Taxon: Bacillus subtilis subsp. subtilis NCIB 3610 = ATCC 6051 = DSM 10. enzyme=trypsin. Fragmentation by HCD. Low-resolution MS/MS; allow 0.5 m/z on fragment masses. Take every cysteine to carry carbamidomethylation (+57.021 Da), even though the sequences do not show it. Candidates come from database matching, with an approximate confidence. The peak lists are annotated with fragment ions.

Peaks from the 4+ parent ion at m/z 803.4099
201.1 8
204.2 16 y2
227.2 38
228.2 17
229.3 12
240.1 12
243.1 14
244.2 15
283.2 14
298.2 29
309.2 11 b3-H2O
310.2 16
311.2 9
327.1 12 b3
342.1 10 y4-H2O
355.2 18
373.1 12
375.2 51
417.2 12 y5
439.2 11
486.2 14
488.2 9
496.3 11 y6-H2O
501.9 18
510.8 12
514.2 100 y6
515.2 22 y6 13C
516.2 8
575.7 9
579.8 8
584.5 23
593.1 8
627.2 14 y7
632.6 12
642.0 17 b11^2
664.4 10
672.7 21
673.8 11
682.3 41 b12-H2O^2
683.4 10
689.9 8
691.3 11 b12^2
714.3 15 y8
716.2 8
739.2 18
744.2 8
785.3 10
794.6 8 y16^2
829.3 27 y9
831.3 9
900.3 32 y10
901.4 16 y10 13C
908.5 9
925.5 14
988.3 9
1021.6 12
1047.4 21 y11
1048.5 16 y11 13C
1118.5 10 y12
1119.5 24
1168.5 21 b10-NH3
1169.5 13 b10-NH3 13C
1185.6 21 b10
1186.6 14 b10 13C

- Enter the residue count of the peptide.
  30 residues long.

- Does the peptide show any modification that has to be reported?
  No, none.

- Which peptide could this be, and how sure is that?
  {"QVVPVHYNTFPVIEQDPEAFADSLPGGVGK": "99%"}

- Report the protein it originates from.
  UPF0173 metal-dependent hydrolase YtkL (ytkL, Q795U4), residues 188 to 217.